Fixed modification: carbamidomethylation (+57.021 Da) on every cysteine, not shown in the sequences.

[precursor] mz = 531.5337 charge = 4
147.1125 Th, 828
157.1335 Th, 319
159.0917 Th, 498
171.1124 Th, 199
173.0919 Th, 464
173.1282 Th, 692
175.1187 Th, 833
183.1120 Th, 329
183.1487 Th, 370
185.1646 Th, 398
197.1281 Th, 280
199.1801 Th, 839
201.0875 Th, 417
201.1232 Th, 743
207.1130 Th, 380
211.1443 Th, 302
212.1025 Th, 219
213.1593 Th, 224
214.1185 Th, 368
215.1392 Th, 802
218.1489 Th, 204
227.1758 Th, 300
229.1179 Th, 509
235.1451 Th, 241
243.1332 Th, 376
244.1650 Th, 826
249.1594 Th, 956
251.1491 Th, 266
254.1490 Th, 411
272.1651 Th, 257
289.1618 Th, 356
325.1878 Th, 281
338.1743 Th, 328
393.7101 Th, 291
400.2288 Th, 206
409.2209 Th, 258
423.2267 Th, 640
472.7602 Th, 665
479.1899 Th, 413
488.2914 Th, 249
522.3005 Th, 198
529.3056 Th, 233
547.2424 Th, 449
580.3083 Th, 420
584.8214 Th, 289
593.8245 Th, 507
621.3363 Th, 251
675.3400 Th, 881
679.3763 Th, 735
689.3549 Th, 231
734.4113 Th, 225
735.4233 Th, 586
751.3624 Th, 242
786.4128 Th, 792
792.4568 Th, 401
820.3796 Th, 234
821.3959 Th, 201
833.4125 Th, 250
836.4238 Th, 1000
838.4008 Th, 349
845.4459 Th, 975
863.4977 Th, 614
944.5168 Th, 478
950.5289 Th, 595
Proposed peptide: GTLHLNDSVEIVGIKEENR (0.99)
Modifications: none
Precursor error: +1.8 ppm
Bonds covered: 14 of 18
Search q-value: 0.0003
Neutral mass: 2122.106 Da
Explained peaks:
147.1125 Th, 828 ?
157.1335 Th, 319 ?
159.0917 Th, 498 ?
171.1124 Th, 199 ?
173.0919 Th, 464 ?
173.1282 Th, 692 ?
175.1187 Th, 833 y1+
183.1120 Th, 329 ?
183.1487 Th, 370 ?
185.1646 Th, 398 ?
197.1281 Th, 280 ?
199.1801 Th, 839 ?
201.0875 Th, 417 ?
201.1232 Th, 743 ?
207.1130 Th, 380 ?
211.1443 Th, 302 ?
212.1025 Th, 219 ?
213.1593 Th, 224 ?
214.1185 Th, 368 ?
215.1392 Th, 802 ?
218.1489 Th, 204 ?
227.1758 Th, 300 ?
229.1179 Th, 509 ?
235.1451 Th, 241 ?
243.1332 Th, 376 ?
244.1650 Th, 826 a3+
249.1594 Th, 956 ?
251.1491 Th, 266 ?
254.1490 Th, 411 b3-H2O+
272.1651 Th, 257 b3+
289.1618 Th, 356 y2+
325.1878 Th, 281 ?
338.1743 Th, 328 y5++
393.7101 Th, 291 ?
400.2288 Th, 206 ?
409.2209 Th, 258 b4+
423.2267 Th, 640 y7++
472.7602 Th, 665 y8++
479.1899 Th, 413 ?
488.2914 Th, 249 ?
522.3005 Th, 198 b5+
529.3056 Th, 233 y9++
547.2424 Th, 449 y4+
580.3083 Th, 420 ?
584.8214 Th, 289 y10-H2O++
593.8245 Th, 507 y10++
621.3363 Th, 251 ?
675.3400 Th, 881 y5+
679.3763 Th, 735 ?
689.3549 Th, 231 y18+++
734.4113 Th, 225 ?
735.4233 Th, 586 ?
751.3624 Th, 242 b7+
786.4128 Th, 792 ?
792.4568 Th, 401 ?
820.3796 Th, 234 b8-H2O+
821.3959 Th, 201 ?
833.4125 Th, 250 ?
836.4238 Th, 1000 ?
838.4008 Th, 349 b8+
845.4459 Th, 975 y7+
863.4977 Th, 614 ?
944.5168 Th, 478 y8+
950.5289 Th, 595 ?

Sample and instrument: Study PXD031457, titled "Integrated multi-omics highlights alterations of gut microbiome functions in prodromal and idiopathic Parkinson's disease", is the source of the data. Fecal proteins reduced (DTT), alkylated (iodoacetamide), SP3 bead clean-up, trypsin digestion, two peptide elution fractions; nanoLC on Acclaim PepMap C18 coupled via TriVersa NanoMate to Q Exactive HF, full MS 350-1550 m/z at 120,000 resolution, label-free. Conditions of this sample: organism: human gut metagenome; material: feces. Cleavage enzyme: trypsin. Instrument used: Q Exactive HF.